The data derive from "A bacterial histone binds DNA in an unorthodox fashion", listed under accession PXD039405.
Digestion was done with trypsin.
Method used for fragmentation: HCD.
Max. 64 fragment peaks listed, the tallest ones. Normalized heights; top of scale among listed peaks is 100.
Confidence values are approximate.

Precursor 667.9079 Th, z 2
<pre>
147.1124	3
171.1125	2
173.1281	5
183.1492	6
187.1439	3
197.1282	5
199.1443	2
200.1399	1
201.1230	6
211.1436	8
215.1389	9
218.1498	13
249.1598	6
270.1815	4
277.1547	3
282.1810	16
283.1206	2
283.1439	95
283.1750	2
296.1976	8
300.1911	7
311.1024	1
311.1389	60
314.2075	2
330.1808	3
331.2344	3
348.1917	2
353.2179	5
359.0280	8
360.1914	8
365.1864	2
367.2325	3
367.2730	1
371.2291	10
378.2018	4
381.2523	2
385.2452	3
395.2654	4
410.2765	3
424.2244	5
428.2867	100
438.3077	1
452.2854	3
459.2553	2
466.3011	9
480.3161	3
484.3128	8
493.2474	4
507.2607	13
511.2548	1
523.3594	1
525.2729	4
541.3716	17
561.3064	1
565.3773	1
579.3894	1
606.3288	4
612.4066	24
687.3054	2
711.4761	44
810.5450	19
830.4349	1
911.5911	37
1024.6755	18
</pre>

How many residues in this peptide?
Residue count: 12.

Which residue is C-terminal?
Lysine (K).

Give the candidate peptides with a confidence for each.
FYITVVALPLAK (confidence 99%)

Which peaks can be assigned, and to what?
428.2867 y4, 283.1439 a2, 311.1389 b2, 711.4761 y7, 911.5911 y9, 612.4066 y6, 810.5450 y8, 1024.6755 y10, 541.3716 y5, 282.1810 internal ALP, 218.1498 y2, 507.2607 b4-H2O, 371.2291 internal TVVA, 215.1389 internal IT, 211.1436 internal LP, 360.1914 internal YIT-H2O, 300.1911 internal TVV, 249.1598 internal YI-CO, 201.1230 y2-NH3, 183.1492 internal LP-CO, 424.2244 b3, 197.1282 internal IT-H2O, 395.2654 internal ALPL, 270.1815 internal VVA, 525.2729 b4, 606.3288 b5-H2O, 378.2018 internal YIT, 277.1547 internal YI, 187.1439 internal IT-CO, 410.2765 y4-H2O, 331.2344 y3, 147.1124 y1, 314.2075 y3-NH3, 381.2523 internal VALP, 171.1125 internal VA, 199.1443 internal VV, 200.1399 y2-H2O

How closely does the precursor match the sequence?
theoretical_mz=667.9078; error=+0.2 ppm.

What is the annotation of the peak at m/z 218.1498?
It is y2 at m/z 218.1498: the last 2 residues (AK), charge 1+.